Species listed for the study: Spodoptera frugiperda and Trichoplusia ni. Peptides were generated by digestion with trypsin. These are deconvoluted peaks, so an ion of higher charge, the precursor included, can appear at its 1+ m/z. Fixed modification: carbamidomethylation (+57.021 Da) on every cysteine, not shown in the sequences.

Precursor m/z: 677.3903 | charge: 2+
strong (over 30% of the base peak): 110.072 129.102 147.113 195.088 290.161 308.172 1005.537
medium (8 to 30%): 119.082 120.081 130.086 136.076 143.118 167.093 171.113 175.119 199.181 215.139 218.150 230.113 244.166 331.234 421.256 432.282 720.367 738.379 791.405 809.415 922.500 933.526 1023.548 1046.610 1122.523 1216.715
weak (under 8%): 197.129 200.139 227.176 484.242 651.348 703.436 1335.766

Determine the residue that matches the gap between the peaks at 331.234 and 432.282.
Gap 101.048: threonine (T), residue mass 101.048.

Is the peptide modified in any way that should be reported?
No modifications to list.

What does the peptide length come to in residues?
13 residues.

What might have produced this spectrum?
{"HGILTESALTLAK": 0.99}

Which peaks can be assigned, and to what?
110.072 is imm. H; 129.102 is y1-H2O; 130.086 is y1-NH3; 143.118 is internal-GI-CO; 147.113 is y1; 167.093 is a2; 171.113 is internal-GI; 195.088 is b2; 197.129 is internal-LT-H2O; 199.181 is internal-IL-CO; 200.139 is y2-H2O; 215.139 is internal-LT; 218.150 is y2; 227.176 is internal-IL; 290.161 is b3-H2O; 308.172 is b3; 331.234 is y3; 421.256 is b4; 432.282 is y4; 651.348 is b6; 703.436 is y7; 720.367 is b7-H2O; 738.379 is b7; 791.405 is b8-H2O; 809.415 is b8; 922.500 is b9; 933.526 is y9; 1005.537 is b10-H2O; 1023.548 is b10; 1046.610 is y10; 1216.715 is y12

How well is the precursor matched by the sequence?
The calculated value is m/z 677.3905, and the resulting error is -0.2 ppm.

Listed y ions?
y1, y2, y3, y4, y7, y9, y10 and y12.

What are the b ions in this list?
b2, b3, b4, b6, b7, b8, b9 and b10.

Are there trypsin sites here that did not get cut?
No missed sites.